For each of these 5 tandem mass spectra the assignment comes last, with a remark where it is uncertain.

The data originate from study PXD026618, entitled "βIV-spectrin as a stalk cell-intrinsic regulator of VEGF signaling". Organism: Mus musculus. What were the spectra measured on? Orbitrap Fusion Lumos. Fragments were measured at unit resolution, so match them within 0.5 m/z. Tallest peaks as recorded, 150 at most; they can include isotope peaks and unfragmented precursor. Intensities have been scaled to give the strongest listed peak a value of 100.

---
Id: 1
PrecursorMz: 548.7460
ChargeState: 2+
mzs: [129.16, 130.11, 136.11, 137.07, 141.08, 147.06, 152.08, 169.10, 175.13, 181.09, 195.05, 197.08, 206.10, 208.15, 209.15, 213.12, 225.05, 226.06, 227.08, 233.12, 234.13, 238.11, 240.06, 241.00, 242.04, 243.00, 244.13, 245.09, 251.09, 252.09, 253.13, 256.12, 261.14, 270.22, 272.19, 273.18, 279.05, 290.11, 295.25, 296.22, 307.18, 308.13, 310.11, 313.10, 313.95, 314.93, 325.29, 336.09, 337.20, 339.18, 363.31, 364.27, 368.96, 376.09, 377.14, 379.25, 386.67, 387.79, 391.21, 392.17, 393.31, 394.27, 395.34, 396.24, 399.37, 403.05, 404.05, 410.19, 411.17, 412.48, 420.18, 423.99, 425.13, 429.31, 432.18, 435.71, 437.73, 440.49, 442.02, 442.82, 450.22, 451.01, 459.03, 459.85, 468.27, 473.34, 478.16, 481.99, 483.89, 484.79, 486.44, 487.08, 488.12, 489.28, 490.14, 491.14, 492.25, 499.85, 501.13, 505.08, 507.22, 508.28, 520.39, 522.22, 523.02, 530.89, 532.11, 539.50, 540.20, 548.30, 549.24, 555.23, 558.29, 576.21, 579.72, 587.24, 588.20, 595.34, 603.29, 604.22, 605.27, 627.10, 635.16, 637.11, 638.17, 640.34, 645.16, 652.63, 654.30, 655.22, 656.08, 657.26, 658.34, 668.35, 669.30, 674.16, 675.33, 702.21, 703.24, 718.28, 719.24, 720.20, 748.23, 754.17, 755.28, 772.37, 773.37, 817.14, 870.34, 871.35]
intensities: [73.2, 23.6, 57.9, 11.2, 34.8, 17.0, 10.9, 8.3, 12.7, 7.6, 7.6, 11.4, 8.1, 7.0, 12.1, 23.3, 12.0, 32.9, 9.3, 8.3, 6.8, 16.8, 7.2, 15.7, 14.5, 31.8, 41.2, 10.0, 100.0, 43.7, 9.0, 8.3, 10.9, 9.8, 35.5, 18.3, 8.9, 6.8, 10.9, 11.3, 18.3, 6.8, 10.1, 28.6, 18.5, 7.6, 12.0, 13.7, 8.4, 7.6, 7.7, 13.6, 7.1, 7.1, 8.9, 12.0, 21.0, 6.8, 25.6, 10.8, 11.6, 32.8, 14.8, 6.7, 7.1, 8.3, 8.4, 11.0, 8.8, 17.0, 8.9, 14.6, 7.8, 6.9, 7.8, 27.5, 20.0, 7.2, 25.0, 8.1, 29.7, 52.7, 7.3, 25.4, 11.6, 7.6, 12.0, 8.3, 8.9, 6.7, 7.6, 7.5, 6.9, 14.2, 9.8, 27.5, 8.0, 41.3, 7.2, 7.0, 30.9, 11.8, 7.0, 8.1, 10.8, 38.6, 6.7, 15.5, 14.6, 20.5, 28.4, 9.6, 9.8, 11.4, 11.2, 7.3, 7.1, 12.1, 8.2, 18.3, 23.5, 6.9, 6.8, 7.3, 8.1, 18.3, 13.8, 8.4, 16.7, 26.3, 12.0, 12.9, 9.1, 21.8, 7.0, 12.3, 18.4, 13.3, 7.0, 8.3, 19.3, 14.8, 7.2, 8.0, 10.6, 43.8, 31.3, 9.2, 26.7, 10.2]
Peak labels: [(147.06, "y_1 +K"), (244.13, "y_2 +P"), (605.27, "y_5 +PPS(ph)"), (772.37, "y_6 +S(ph)"), (226.06, "b_2 +KP"), (325.29, "b_3 +V"), (129.16, "y_1-H2O"), (313.10, "y_3-H3PO4"), (410.19, "y_4-H3PO4"), (507.22, "y_5-H3PO4"), (587.24, "y_5-H2O"), (754.17, "y_6-H2O"), (870.34, "y_8-H3PO4"), (208.15, "b_2-H2O"), (209.15, "b_2-NH3"), (307.18, "b_3-H2O"), (394.27, "b_4-H3PO4"), (755.28, "b_7-H3PO4 or y_6-NH3"), (499.85, "parent-H3PO4++")]
Assignment: KPVS(ph)PPS(ph)PK, 0.99

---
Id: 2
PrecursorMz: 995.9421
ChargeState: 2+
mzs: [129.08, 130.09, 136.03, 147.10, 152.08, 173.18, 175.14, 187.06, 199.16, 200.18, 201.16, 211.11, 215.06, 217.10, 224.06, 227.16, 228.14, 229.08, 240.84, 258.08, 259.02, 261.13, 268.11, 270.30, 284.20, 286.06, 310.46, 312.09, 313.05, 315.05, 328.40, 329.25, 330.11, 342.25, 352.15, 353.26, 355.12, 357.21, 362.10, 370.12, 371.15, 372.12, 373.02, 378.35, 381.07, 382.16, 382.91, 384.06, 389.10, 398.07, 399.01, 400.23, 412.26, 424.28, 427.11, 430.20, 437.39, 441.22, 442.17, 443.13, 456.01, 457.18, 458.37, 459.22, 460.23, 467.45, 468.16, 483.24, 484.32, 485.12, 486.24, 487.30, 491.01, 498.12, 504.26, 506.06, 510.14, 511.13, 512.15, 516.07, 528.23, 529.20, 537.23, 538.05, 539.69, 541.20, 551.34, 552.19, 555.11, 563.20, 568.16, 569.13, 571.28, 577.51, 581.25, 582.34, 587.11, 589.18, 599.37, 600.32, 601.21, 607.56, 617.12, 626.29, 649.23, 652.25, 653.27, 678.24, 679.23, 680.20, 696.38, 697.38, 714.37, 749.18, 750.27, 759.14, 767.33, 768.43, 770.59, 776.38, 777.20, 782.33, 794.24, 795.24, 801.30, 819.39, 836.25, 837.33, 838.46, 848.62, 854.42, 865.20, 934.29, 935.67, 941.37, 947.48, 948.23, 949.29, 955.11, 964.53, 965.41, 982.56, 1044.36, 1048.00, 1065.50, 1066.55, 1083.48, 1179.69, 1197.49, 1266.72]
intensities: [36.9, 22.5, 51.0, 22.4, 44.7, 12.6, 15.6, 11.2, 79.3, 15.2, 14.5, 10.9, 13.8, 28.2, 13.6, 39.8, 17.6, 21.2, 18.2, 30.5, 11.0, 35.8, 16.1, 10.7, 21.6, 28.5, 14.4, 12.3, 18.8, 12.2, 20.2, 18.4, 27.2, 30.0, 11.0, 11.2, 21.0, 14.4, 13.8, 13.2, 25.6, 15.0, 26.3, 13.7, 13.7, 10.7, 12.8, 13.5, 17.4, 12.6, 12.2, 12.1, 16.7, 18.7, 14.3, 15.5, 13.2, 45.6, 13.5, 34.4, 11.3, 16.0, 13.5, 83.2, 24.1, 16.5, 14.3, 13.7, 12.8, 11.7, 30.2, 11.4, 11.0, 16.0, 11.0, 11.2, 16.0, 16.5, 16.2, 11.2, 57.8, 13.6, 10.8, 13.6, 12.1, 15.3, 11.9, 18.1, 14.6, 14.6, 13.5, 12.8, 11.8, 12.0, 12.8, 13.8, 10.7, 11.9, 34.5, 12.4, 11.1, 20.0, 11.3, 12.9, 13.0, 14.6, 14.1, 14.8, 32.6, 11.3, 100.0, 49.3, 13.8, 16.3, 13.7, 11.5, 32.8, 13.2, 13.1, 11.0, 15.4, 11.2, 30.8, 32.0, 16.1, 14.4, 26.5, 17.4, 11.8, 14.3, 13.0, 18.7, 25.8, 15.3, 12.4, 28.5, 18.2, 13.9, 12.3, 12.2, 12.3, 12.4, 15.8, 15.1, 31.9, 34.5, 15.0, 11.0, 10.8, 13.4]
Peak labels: [(147.10, "y_1 +K"), (261.13, "y_2 +N"), (362.10, "y_3 +T"), (459.22, "y_4 +P"), (626.29, "y_5 +S(ph)"), (794.24, "y_7 +PA"), (865.20, "y_8 +A"), (227.16, "b_2 +IL"), (342.25, "b_3 +D"), (443.13, "b_4 +T"), (1197.49, "b_11"), (129.08, "y_1-H2O"), (528.23, "y_5-H3PO4"), (696.38, "y_7-H3PO4"), (767.33, "y_8-H3PO4"), (854.42, "y_9-H3PO4"), (982.56, "y_10-H3PO4"), (1083.48, "y_11-H3PO4"), (679.23, "b_6-H2O"), (199.16, "a_2"), (782.33, "a_7"), (599.37, "b_6-H3PO4 or y_6-H3PO4"), (460.23, "y_4 M+1"), (529.20, "y_5-H3PO4 M+1"), (680.20, "b_6-H2O M+1"), (768.43, "y_8-H3PO4 M+1")]
Assignment: ILDTS(ph)SLTQSAPAS(ph)PTNK, 0.25; or ILDTSS(ph)LTQSAPAS(ph)PTNK, 0.20; or ILDTSSLTQS(ph)APAS(ph)PTNK, 0.10; or ILDTS(ph)SLTQS(ph)APASPTNK, 0.10

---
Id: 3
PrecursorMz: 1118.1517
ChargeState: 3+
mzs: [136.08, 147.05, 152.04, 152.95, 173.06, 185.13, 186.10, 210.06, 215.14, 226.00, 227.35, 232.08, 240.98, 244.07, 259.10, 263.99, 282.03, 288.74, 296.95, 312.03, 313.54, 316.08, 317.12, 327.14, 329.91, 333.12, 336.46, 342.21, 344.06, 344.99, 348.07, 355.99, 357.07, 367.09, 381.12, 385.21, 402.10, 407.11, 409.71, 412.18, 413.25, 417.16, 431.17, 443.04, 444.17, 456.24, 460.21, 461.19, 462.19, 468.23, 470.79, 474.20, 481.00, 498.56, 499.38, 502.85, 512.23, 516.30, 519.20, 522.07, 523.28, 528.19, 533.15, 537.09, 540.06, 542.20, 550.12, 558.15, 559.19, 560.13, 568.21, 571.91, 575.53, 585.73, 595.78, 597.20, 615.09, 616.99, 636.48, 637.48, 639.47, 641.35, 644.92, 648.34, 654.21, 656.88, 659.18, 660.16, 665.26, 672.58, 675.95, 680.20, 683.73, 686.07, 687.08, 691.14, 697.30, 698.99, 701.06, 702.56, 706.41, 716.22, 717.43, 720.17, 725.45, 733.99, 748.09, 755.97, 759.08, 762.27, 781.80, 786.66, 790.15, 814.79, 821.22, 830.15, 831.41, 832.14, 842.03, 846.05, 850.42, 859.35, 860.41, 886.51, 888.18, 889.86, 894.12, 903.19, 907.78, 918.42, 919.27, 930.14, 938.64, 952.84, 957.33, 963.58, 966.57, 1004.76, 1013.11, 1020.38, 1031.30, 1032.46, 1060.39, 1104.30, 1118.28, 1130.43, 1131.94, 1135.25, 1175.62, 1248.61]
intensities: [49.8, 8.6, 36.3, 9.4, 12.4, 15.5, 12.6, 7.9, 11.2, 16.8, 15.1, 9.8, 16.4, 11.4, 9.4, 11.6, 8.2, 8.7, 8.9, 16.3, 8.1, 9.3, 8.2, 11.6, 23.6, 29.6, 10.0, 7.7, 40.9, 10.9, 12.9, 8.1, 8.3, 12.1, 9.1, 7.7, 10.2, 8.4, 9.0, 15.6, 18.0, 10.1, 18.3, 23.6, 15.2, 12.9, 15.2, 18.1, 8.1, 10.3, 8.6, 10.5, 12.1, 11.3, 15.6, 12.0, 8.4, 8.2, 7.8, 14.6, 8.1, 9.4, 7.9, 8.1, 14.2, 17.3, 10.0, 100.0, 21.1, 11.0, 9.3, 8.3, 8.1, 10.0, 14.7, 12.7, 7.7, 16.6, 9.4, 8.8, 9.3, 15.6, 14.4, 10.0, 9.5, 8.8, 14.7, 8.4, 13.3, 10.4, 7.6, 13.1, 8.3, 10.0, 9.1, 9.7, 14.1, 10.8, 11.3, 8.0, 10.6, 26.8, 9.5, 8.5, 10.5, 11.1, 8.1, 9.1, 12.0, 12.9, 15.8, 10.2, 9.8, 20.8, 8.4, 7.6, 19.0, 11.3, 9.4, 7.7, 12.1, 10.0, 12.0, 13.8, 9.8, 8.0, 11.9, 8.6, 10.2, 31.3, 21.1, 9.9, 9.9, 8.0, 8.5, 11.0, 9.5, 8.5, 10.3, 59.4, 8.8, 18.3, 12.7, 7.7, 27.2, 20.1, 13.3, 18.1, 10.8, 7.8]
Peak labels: no ion series assigned
Assignment: no confident match

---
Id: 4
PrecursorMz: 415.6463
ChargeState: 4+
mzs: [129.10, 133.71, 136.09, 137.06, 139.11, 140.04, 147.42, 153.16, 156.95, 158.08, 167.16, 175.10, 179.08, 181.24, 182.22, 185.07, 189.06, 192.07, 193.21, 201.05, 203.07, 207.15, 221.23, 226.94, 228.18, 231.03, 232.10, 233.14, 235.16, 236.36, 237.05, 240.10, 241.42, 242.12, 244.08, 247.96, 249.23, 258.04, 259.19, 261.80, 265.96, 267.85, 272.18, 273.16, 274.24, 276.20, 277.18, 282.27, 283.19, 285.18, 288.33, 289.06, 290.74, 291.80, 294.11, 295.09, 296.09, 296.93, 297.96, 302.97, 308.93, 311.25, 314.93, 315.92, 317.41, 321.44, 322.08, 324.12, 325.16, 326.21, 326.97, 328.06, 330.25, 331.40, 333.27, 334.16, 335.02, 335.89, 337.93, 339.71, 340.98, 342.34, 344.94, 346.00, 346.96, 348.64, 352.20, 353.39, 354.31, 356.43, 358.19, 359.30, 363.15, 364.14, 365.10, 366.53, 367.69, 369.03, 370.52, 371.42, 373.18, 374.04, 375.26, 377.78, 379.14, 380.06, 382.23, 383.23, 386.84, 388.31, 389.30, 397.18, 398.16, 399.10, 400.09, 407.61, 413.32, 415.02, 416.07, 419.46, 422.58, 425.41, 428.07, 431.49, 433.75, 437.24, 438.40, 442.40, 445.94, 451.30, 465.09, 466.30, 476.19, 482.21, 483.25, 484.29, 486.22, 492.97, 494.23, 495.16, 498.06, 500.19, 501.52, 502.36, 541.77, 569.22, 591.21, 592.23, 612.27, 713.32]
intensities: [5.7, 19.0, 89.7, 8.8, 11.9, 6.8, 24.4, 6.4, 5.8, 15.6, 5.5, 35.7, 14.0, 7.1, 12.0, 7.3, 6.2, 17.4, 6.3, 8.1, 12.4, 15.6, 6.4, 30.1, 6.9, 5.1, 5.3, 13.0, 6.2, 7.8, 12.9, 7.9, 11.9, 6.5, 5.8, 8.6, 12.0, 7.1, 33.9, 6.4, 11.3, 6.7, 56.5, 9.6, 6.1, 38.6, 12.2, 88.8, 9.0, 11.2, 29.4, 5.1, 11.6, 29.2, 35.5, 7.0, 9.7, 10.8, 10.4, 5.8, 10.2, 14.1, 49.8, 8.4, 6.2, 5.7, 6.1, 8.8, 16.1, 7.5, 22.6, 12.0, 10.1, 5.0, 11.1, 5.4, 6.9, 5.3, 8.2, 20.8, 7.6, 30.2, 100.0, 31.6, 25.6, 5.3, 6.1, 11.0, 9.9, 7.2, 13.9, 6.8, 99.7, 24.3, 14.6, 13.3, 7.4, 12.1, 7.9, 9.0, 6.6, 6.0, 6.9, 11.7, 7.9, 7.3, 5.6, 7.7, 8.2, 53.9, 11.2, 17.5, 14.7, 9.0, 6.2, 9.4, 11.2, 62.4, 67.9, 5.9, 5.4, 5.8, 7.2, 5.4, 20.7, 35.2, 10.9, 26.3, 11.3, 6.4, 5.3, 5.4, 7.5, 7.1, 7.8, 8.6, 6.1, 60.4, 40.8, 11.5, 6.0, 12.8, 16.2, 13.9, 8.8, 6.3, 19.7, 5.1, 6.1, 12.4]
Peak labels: [(175.10, "y_1 +R"), (276.20, "y_2 +T"), (363.15, "y_3 +S"), (494.23, "y_4 +M"), (294.11, "b_2 +RH"), (158.08, "y_1-NH3"), (500.19, "b_4-H3PO4"), (486.22, "b_7-H3PO4++"), (129.10, "a_1"), (182.22, "b_3-H3PO4++ or y_3++"), (364.14, "y_3 M+1"), (495.16, "y_4 M+1")]
Assignment: RHS(ph)HS(ph)HS(ph)PMSTR, 0.98

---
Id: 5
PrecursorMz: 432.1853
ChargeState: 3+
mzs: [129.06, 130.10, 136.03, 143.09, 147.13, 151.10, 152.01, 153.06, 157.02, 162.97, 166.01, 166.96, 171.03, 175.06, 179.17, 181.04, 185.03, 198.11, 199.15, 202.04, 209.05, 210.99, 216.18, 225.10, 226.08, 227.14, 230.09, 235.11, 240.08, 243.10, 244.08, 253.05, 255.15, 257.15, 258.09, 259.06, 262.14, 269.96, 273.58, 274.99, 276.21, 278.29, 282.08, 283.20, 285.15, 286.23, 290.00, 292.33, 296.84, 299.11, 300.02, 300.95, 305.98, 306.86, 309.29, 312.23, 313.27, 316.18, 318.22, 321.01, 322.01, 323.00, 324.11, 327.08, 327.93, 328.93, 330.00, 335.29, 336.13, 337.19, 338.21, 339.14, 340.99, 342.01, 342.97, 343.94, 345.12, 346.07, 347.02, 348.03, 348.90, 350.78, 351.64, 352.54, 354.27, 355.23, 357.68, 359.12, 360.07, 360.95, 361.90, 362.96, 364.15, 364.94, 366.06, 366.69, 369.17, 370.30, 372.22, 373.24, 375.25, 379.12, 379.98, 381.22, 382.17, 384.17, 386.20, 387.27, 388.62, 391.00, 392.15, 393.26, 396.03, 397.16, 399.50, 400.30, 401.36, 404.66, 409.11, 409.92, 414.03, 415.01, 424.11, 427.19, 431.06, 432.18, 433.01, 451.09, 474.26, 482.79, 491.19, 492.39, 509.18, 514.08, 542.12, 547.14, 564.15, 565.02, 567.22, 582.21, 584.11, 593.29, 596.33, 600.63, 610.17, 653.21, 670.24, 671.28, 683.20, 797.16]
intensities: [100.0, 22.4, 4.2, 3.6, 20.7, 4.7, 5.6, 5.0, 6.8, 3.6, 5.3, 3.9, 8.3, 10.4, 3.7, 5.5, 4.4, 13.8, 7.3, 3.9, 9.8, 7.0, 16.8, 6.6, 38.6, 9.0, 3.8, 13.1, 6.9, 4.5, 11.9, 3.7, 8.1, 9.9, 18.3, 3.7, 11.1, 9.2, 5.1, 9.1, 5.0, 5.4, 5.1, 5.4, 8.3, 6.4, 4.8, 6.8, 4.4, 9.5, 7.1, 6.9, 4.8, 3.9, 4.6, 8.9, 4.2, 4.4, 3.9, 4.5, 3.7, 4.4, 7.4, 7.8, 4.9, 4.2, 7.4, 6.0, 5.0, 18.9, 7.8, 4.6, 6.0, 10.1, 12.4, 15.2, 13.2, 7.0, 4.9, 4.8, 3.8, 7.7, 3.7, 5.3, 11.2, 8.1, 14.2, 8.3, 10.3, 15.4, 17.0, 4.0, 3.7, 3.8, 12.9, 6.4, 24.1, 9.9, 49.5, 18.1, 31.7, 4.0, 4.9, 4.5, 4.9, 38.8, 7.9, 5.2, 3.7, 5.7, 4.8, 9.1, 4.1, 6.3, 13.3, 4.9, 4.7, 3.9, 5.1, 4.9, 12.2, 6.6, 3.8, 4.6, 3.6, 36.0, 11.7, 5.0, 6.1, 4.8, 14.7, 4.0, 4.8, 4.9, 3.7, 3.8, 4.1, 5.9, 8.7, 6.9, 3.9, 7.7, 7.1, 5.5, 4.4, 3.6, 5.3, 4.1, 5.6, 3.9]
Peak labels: [(147.13, "y_1 +K"), (372.22, "y_3 +PQ"), (596.33, "y_5 +SH"), (216.18, "b_2 +SK"), (129.06, "y_1-H2O"), (257.15, "y_2-H2O"), (354.27, "y_3-H2O"), (198.11, "b_2-H2O"), (285.15, "b_3-H3PO4"), (366.06, "b_3-NH3"), (258.09, "y_2-NH3 or b_5-H3PO4++"), (491.19, "y_4-H2O or y_9-H3PO4++"), (373.24, "y_3 M+1")]
Assignment: SKS(ph)DNSSHPQK, 0.70; or SKSDNS(ph)SHPQK, 0.25